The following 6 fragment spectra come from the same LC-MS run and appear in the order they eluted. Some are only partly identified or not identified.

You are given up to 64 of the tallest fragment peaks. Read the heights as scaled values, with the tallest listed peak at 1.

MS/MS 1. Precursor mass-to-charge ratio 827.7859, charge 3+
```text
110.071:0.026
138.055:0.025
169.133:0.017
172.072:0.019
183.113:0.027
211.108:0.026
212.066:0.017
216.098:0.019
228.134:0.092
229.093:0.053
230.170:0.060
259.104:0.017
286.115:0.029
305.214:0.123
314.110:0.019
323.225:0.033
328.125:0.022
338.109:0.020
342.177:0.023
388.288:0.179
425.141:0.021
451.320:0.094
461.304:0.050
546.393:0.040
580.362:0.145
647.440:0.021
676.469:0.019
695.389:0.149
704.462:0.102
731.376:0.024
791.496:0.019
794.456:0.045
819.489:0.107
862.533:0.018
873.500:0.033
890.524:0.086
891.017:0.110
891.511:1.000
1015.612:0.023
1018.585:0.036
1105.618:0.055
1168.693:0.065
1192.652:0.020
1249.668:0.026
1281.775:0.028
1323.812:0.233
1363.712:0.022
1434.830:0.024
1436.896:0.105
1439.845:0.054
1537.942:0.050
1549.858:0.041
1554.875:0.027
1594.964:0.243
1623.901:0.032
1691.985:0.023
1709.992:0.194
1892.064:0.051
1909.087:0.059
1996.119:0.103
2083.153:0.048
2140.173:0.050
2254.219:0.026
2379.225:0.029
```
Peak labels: 172.07 -> int(NG), 211.11 -> b2-NH3, 216.10 -> int(SQ), 228.13 -> b2, 229.09 -> int(NN), 259.10 -> int(NGS), 286.12 -> int(NNG), 305.21 -> whole tag, 342.18 -> b3, 451.32 -> y1, 546.39 -> int(LK[TMTpro]), 580.36 -> y2, 647.44 -> int(TLK[TMTpro]), 695.39 -> y3, 704.46 -> int(GTLK[TMTpro]), 794.46 -> y4, 873.50 -> y5-H2O, 891.02 -> y11(2+), 891.51 -> y5, 1323.81 -> y6, 1436.90 -> y7, 1537.94 -> y8, 1594.96 -> y9, 1691.99 -> y10-H2O, 1709.99 -> y10, 1892.06 -> y12-NH3, 1909.09 -> y12, 1996.12 -> y13, 2083.15 -> y14, 2140.17 -> y15, 2254.22 -> y16
Proposed peptide: INNGSSQADGTLK[TMTpro]PVDEK[TMTpro] (99%)
Formula: C93[13C]14H179N25[15N]4O37 | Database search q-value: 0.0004

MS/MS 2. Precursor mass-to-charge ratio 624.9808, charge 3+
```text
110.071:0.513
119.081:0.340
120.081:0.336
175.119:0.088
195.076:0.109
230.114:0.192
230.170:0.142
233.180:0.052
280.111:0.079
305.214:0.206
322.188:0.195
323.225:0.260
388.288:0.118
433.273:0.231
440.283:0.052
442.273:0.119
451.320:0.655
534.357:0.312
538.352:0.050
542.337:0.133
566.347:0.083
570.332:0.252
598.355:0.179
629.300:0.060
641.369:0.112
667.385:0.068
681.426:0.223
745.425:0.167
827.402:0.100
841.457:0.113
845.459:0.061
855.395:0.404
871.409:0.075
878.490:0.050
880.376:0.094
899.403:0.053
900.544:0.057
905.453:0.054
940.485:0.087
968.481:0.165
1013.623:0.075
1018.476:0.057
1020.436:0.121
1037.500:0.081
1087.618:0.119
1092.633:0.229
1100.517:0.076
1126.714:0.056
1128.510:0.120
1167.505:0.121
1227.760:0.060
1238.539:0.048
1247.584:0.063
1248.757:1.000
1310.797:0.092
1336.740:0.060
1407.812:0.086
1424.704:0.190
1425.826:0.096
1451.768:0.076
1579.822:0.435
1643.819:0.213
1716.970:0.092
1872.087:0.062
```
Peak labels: 120.08 -> imm F, 230.11 -> b2, 305.21 -> whole tag, 451.32 -> y1, 534.36 -> y2-CH4SO, 598.36 -> y2, 629.30 -> b5, 681.43 -> y3-CH4SO, 745.43 -> y3, 827.40 -> a7, 841.46 -> y4-CH4SO, 855.40 -> b7, 905.45 -> y4, 940.49 -> a8, 968.48 -> b8, 1100.52 -> a9, 1128.51 -> b9, 1336.74 -> y8-CH4SO, 1451.77 -> y9-CH4SO, 1579.82 -> y10-CH4SO, 1643.82 -> y10
Proposed peptide: TQQDRPEIC[Carbamidomethyl]FM[Oxidation]K[TMTpro] (99%)
Formula: C73[13C]7H130N20[15N]2O25S2 | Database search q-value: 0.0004

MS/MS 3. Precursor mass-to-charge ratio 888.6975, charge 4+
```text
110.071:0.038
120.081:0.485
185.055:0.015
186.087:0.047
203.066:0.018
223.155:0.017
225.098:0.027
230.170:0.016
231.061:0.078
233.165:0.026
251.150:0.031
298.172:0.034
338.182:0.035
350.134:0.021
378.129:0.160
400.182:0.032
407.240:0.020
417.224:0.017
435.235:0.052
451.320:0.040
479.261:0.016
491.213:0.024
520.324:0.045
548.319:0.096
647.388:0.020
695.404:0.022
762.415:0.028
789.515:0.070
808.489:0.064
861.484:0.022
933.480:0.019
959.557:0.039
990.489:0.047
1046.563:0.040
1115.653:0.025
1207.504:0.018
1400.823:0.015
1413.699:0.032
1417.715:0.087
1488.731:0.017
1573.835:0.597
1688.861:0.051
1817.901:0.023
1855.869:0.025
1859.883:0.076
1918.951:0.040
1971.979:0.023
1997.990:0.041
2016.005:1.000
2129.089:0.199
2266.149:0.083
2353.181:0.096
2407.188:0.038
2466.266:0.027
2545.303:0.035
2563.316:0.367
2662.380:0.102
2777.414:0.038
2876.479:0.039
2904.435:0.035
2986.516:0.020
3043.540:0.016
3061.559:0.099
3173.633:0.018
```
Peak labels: 110.07 -> imm H, 120.08 -> imm F, 186.09 -> int(GQ), 203.07 -> a2, 223.16 -> int(HL-CO), 225.10 -> int(SH), 231.06 -> b2, 251.15 -> int(HL), 338.18 -> int(LSH), 350.13 -> a3, 378.13 -> b3, 400.18 -> int(GQVD), 417.22 -> int(RPY), 435.24 -> int(PLSH), 451.32 -> y1, 491.21 -> b4, 548.32 -> int(PLSHL), 959.56 -> y5, 1115.65 -> y6, 1573.84 -> y10, 1688.86 -> y11, 1817.90 -> y12, 1918.95 -> y13, 1997.99 -> y14-H2O, 2016.01 -> y14, 2129.09 -> y15, 2266.15 -> y16, 2353.18 -> y17, 2466.27 -> y18, 2545.30 -> y19-H2O, 2563.32 -> y19, 2662.38 -> y20, 2777.41 -> y21, 2876.48 -> y22, 2986.52 -> y23-H2O, 3043.54 -> y24-H2O, 3061.56 -> y24
Proposed peptide: DDFLGQVDVPLSHLPTEDPTMERPYTFK[TMTpro] (99%)
Formula: C154[13C]7H244N36[15N]2O50S | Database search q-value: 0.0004

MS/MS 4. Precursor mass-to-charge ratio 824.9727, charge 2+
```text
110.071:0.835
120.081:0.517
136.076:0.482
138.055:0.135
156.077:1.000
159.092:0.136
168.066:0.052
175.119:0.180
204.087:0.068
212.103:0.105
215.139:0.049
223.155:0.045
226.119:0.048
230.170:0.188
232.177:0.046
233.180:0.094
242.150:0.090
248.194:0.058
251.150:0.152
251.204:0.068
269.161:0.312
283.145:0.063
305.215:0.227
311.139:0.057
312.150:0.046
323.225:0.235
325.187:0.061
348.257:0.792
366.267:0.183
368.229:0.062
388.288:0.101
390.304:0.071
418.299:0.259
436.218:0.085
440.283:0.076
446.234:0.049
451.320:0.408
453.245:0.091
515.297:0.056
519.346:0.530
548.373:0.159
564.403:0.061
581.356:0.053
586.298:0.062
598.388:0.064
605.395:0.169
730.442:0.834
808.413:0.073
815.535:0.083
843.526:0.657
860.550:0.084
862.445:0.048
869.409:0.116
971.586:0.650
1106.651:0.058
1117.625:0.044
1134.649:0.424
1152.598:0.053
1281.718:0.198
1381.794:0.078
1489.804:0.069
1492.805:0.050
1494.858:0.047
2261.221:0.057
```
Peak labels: 110.07 -> imm H, 120.08 -> imm F, 136.08 -> imm Y, 156.08 -> y1, 212.10 -> int(PN), 242.15 -> int(LQ), 251.15 -> y2-H2O, 269.16 -> y2, 283.15 -> int(YF-CO), 305.22 -> whole tag, 311.14 -> int(YF), 325.19 -> int(PNL), 368.23 -> y3, 390.30 -> a1, 418.30 -> b1, 453.25 -> int(PNLQ), 515.30 -> y4, 519.35 -> b2, 598.39 -> b3-H2O, 730.44 -> b4, 815.54 -> a5, 843.53 -> b5, 971.59 -> b6, 1106.65 -> a7, 1117.63 -> b7-NH3, 1134.65 -> b7, 1281.72 -> b8
Proposed peptide: [TMTpro]-LTPNLQYFVLH (99%)
Formula: C73[13C]7H122N16[15N]2O19 | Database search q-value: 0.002

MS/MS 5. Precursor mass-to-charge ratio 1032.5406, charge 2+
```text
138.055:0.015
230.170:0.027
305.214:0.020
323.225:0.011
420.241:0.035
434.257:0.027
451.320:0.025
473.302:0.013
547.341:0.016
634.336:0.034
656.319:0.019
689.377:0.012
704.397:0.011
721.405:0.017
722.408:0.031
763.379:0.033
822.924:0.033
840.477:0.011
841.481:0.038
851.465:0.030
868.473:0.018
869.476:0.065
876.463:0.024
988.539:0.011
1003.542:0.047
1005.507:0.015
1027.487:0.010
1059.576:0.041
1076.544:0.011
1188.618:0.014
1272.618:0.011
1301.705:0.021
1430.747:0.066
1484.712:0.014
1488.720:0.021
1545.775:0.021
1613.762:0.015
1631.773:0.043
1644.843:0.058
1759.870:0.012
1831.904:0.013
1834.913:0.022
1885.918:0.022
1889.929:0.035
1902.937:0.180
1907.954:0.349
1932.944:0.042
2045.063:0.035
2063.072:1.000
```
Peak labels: no assignments
Proposed peptide: unknown

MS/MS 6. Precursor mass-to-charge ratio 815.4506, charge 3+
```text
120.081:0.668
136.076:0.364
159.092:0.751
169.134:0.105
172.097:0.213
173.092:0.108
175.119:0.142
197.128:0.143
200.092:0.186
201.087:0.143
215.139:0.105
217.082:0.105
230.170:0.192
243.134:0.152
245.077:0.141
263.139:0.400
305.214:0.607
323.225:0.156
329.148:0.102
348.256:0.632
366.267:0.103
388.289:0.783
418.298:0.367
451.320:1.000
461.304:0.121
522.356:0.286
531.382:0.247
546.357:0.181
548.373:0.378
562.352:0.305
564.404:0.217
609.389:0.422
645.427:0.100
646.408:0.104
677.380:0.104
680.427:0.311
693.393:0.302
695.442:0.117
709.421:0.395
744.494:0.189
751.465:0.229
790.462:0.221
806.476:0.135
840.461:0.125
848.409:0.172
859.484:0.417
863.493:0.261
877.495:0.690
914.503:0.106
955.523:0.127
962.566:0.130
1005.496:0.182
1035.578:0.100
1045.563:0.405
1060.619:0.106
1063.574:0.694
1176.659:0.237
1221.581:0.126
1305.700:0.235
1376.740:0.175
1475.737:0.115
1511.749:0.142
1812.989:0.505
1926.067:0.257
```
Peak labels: 120.08 -> imm F, 159.09 -> imm W, 263.14 -> y2, 305.21 -> whole tag, 418.30 -> b1, 531.38 -> b2, 646.41 -> b3, 693.39 -> int(MEK[TMTpro]), 695.44 -> y3, 790.46 -> b5, 806.48 -> y4-H2O, 859.48 -> b6-H2O, 877.50 -> b6, 955.52 -> y5, 1035.58 -> a7, 1045.56 -> b7-H2O, 1063.57 -> b7, 1176.66 -> b8, 1305.70 -> b9, 1376.74 -> b10
Proposed peptide: [TMTpro]-LIN[Deamidated]GSSWLEALMEK[TMTpro]PF (95%)
Formula: C101[13C]14H180N20[15N]4O31S | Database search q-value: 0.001

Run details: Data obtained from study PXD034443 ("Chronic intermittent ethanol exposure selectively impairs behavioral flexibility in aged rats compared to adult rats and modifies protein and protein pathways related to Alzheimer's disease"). Sample species: Rattus norvegicus. Experimental condition: material: hippocampus; time: young adult (8 weeks old at start); tmt mix: ethanol gavage and water gavage rats; fraction: 17. Digest: trypsin. Measured on Q Exactive HF.